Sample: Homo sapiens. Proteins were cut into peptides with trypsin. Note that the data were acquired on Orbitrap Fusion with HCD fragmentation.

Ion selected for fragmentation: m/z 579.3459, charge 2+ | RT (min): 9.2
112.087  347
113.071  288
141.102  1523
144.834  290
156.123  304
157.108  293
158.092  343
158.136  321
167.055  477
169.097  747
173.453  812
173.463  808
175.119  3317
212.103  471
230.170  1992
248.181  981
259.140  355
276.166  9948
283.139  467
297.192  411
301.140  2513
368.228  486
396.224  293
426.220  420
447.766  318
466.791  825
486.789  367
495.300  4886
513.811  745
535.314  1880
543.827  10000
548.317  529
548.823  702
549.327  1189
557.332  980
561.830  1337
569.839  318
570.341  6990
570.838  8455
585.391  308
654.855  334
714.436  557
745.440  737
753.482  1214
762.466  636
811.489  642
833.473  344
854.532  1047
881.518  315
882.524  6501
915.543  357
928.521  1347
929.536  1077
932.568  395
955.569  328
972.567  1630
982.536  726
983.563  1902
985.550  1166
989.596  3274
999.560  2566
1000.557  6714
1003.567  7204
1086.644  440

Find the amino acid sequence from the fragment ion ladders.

With m/z 579.3459 and charge 2+, the precursor has a neutral mass of 1156.677 Da.

y series read C-terminus first; origin at water plus a proton (19.018):
y1 175.119: +156.101 = R
y2 276.166: +101.047 = T
y4 762.466: +486.300 = perhaps E + K(+229.16) (order unknown)
y6 932.568: +170.102 = perhaps A + V, or G + L/I (order unknown)
y7 989.596: +57.028 = G
y8 1086.644: +97.048 = P
From the last y ion to the intact peptide (MH+): 71.04 = A

Start at 1.007 (a proton) and follow the b series from the N-terminus:
b2 169.097: +168.090 = perhaps A + P (order unknown)
b 283.139: +114.042 = a mass that would fit N, or G + G
b 396.224: +113.085 = L/I
b 753.482: +357.258 = K(+229.16)
b 882.524: +129.042 = E
b 983.563: +101.039 = T
Last b -> MH+ - H2O (whole peptide): 156.11 = R

Across the two ladders, b 283.139 to the complement of y 932.568: 57.02 = G

The peptide comes out as APGGIK(tmt)ETR, calculated mass 1156.677 Da. The steps do not tell L from I, so the letters chosen there are not shown by the ladders.

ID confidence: 99%
Assigned peaks: y1 at 175.119; y2 at 276.166; y4 at 762.466; y6 at 932.568; y6 2+ at 466.791; y7 at 989.596; y7 2+ at 495.300; y8 at 1086.644; y8 2+ at 543.827; b2 at 169.097; b4 at 283.139; b5 at 396.224; b6 at 753.482; b7 at 882.524; b8 at 983.563; y1-H2O at 157.108; y1-NH3 at 158.092; y2-NH3 at 259.140; y4-NH3 at 745.440; y6-NH3 at 915.543; y7-NH3 at 972.567; y7-NH3 2+ at 486.789; y8-NH3 2+ at 535.314; a2 at 141.102; a5 at 368.228; a7 at 854.532; p-H2O 2+ at 570.341; internal PGG at 212.103; internal GGIK(tmt) at 585.391; internal PGGIK(tmt)E at 811.489; imm R-NH3 at 112.087; intact tag at 230.170; p-H2O 2+ iso1 at 570.838